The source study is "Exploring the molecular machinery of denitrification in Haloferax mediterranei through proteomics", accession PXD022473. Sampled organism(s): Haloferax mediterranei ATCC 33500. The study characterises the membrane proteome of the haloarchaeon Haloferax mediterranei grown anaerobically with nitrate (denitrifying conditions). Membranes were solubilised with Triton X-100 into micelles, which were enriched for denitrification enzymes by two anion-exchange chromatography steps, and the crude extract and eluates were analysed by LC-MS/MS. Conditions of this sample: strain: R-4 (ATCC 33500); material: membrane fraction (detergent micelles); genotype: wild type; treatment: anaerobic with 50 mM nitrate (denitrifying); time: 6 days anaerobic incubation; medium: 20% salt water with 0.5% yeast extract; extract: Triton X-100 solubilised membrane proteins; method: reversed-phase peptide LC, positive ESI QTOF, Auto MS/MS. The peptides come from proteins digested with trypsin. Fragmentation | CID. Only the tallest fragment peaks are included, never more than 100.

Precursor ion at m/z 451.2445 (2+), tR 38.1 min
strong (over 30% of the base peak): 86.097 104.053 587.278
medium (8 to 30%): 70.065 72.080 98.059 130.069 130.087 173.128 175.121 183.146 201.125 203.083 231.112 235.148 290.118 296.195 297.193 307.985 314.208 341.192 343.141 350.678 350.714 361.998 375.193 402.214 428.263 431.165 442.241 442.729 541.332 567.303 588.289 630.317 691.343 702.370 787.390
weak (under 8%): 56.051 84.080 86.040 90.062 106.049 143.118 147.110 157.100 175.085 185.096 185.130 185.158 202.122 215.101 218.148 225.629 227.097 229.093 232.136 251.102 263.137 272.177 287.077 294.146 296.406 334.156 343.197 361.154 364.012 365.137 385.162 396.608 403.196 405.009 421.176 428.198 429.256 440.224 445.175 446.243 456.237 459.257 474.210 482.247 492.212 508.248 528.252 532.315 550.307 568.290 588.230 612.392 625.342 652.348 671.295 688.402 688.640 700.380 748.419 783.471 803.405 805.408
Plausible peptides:
- MASALGVPR 0.60
What each peak is: imm. P 70.065 | imm. V 72.080 | imm. L/I 86.097 | imm. M 104.053 | y1+ 175.121 | b2+ 203.083 | b3+ 290.118 | b4-H2O+ 343.141 | internal-ASAL 343.197 | b4+ 361.154 | y4+ 428.263 | p-H2O++ 442.241 | p-NH3++ 442.729 | y6+ 612.392 | b7+ 630.317